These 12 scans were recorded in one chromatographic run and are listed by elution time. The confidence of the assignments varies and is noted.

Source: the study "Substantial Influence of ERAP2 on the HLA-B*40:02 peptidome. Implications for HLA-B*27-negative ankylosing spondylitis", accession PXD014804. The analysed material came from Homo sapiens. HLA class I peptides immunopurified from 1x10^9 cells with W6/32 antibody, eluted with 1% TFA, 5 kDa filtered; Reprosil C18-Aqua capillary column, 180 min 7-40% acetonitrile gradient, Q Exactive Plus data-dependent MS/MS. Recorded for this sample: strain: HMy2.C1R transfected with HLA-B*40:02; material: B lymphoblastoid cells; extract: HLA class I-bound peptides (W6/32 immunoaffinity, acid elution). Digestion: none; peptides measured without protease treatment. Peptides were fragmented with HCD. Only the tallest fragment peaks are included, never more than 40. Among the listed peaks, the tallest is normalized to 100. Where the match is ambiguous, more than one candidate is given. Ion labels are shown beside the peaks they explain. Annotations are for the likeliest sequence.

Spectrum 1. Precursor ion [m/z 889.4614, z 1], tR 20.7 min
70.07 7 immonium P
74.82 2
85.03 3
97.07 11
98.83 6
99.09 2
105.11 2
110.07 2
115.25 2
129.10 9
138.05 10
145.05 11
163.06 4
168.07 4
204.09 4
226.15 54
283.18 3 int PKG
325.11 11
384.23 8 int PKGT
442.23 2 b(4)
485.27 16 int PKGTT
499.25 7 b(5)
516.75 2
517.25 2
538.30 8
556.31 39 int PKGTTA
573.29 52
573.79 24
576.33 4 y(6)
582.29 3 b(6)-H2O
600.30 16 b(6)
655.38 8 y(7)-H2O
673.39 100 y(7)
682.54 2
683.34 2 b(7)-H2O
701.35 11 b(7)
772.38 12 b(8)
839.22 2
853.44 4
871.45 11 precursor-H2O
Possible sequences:
  SEPKGTTAV: very strong
Chemical formula: C37H64N10O15
Precursor mass error: -1.3 ppm
Organism: Homo sapiens

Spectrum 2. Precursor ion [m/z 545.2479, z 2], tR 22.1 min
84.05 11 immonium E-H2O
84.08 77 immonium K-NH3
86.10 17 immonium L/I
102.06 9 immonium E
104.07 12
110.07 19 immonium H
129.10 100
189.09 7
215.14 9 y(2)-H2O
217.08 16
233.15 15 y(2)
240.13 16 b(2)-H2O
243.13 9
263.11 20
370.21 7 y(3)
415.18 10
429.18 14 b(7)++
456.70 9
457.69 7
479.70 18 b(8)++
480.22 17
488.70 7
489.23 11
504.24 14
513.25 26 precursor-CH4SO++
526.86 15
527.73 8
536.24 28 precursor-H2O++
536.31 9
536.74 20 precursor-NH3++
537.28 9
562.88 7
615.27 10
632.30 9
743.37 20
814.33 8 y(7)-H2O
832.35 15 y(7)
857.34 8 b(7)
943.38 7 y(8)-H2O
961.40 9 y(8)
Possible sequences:
  KEADEM(ox)HTL: very strong
Chemical formula: C44H72N12O18S
Precursor mass error: +0.4 ppm
Organism: Homo sapiens

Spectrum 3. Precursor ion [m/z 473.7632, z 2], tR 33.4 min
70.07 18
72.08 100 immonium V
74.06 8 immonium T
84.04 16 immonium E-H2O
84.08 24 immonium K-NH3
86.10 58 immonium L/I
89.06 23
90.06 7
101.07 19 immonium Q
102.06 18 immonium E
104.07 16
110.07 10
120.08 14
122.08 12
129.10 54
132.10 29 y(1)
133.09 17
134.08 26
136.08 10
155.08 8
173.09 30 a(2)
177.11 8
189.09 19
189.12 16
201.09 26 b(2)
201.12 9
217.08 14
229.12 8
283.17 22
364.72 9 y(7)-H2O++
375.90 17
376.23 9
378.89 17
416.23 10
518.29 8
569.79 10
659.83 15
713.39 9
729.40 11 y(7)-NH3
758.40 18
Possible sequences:
  AEQATKSVL: weak
  PGSKLSSTGL: very weak
Different peptides fit this precursor.

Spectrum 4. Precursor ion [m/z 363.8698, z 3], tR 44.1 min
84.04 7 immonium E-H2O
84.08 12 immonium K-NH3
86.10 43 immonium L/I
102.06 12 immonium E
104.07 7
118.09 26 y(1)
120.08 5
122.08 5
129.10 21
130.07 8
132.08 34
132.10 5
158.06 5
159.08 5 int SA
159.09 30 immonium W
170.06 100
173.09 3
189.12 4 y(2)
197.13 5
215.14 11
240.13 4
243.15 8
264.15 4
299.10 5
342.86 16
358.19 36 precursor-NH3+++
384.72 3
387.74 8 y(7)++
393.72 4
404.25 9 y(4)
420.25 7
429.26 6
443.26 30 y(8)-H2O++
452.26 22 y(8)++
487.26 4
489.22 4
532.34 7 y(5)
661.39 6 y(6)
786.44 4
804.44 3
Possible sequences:
  WELEKKSAV: very strong
Chemical formula: C50H80N12O15
Precursor mass error: +0.9 ppm
Organism: Homo sapiens

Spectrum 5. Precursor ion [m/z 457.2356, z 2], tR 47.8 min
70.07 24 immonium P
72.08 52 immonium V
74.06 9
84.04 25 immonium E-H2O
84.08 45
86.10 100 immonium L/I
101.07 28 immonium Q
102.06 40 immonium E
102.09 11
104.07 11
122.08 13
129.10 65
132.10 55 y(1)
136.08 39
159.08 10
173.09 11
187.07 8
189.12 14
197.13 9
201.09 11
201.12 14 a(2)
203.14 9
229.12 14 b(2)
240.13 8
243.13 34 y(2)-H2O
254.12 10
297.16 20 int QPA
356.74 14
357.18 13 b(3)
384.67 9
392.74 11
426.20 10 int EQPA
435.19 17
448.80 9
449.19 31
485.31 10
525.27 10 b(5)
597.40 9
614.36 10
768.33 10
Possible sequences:
  VEQPAQEL: strong
Chemical formula: C39H64N10O15
Precursor mass error: +1.5 ppm
Organism: Homo sapiens

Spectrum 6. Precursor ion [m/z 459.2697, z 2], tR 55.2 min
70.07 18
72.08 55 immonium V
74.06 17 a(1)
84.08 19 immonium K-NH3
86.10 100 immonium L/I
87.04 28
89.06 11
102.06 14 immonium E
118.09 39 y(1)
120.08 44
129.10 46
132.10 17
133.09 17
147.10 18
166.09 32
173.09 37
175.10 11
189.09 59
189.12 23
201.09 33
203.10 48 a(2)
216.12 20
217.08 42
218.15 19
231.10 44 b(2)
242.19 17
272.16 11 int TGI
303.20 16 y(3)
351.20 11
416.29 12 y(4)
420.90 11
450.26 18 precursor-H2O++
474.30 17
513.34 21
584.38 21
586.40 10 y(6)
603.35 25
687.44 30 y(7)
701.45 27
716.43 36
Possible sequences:
  TETGILKGV: very strong
Chemical formula: C40H72N10O14
Precursor mass error: +2.1 ppm
Organism: Homo sapiens

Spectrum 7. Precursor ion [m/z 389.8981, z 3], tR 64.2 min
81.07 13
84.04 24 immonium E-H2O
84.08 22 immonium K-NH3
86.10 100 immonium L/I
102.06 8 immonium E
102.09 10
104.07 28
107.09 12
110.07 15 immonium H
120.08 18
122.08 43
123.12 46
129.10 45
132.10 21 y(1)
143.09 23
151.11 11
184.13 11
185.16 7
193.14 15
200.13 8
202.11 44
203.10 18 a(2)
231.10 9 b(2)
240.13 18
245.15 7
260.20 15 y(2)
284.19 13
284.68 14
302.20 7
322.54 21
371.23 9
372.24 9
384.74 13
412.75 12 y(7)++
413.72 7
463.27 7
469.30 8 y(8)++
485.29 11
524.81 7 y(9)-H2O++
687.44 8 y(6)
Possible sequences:
  TEIHSVLQKL: very strong
Chemical formula: C52H90N14O16
Precursor mass error: +5.6 ppm
Organism: Homo sapiens

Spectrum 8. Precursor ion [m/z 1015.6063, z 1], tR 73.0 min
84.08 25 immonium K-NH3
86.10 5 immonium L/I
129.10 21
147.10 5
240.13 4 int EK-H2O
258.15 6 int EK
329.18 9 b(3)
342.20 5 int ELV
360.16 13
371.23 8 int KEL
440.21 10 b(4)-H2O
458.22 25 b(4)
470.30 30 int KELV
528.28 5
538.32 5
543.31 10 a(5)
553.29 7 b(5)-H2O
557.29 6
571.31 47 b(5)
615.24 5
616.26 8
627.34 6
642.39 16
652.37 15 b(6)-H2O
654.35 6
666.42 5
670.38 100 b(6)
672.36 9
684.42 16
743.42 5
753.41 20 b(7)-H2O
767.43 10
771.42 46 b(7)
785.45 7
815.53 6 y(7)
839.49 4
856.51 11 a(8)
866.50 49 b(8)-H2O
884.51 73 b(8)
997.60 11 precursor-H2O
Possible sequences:
  AEKELVTII: very strong
Chemical formula: C46H82N10O15
Precursor mass error: +2.9 ppm
Organism: Homo sapiens

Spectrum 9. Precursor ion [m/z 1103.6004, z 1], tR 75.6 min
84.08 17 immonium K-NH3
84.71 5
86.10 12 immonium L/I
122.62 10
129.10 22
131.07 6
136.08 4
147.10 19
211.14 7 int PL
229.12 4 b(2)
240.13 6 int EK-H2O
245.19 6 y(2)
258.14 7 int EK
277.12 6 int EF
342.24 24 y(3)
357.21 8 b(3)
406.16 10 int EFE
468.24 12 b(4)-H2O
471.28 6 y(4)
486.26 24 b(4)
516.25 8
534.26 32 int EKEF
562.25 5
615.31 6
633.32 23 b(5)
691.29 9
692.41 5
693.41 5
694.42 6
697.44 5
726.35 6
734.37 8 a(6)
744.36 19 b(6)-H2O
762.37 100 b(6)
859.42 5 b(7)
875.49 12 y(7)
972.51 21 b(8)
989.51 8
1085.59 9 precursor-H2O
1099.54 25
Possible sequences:
  VEKEFEPLL: very strong
Chemical formula: C52H82N10O16
Precursor mass error: +1.9 ppm
Organism: Homo sapiens

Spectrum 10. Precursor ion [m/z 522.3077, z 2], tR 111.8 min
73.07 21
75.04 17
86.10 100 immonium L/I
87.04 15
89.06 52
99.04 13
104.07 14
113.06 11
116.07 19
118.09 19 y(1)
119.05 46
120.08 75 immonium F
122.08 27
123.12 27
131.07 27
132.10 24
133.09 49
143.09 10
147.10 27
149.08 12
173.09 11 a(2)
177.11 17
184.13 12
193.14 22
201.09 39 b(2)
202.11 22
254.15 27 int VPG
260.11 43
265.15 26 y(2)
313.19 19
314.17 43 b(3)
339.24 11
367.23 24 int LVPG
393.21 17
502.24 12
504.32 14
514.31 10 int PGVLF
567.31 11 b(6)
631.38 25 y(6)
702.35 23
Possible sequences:
  AELVPGVLFV: strong
Chemical formula: C51H82N10O13
Precursor mass error: -5.2 ppm
Organism: Homo sapiens

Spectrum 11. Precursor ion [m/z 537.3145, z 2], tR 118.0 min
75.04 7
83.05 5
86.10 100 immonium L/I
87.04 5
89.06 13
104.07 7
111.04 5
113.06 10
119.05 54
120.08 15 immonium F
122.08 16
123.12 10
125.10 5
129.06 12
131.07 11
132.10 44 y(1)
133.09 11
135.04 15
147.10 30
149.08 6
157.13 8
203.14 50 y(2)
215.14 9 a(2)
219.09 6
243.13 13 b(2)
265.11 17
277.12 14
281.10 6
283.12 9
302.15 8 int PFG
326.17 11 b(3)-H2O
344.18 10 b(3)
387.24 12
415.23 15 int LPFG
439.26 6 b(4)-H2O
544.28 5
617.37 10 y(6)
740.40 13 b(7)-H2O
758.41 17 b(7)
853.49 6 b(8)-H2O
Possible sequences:
  LETLPFGIAL: very strong
Chemical formula: C52H84N10O14
Precursor mass error: -2.2 ppm
Organism: Homo sapiens

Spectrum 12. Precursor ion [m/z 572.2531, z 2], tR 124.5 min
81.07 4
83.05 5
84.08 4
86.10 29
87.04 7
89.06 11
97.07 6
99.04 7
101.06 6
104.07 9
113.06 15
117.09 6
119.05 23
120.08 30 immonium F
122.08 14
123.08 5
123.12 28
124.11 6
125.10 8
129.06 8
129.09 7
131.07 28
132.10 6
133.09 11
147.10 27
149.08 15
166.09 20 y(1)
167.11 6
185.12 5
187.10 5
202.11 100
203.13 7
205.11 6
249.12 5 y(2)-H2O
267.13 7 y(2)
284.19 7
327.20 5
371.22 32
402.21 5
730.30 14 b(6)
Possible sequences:
  (pyro)-QEVENFFTF: strong
Chemical formula: C55H70N10O17
Precursor mass error: -0.3 ppm
Organism: Homo sapiens